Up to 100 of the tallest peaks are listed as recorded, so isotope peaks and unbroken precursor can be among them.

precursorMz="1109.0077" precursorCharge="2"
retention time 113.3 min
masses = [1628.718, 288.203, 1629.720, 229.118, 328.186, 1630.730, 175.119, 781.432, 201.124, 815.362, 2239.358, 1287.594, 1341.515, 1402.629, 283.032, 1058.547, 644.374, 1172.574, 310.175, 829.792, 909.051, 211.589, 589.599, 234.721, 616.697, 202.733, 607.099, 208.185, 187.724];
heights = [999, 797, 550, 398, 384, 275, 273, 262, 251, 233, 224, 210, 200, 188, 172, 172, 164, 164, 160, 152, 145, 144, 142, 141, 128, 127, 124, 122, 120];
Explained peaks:
y1 175.119
y2 288.203
y5 644.374
y6 781.432
y9 1172.574
y10 1287.594
y11 1402.629
y13 1628.718
b2 229.118
b3 328.186
b3-H2O 310.175
a2 201.124
y13 isotope 1629.720
y13 2nd isotope 1630.730
Matches:
1. EVVFNPEDDDFEHQLDLR, probability 0.99
Chemical formula: C97H141N25O35 | Matched intensity: 68% | Bond coverage: 10 of 17 | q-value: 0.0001 | Protein's organism: Sparus aurata | Precursor neutral mass: 2216.001 Da | Residues whose order the peaks leave open: E1-V2, F4-N5, P6-E7, D10-E12, Q14-D16

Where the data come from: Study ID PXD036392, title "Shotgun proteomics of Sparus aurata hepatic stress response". Taxonomy: Sparus aurata. Recorded for this sample: material: liver; trial: overcrowding; time: 54 days. Digestion: trypsin. Mass spectrometer: Q Exactive.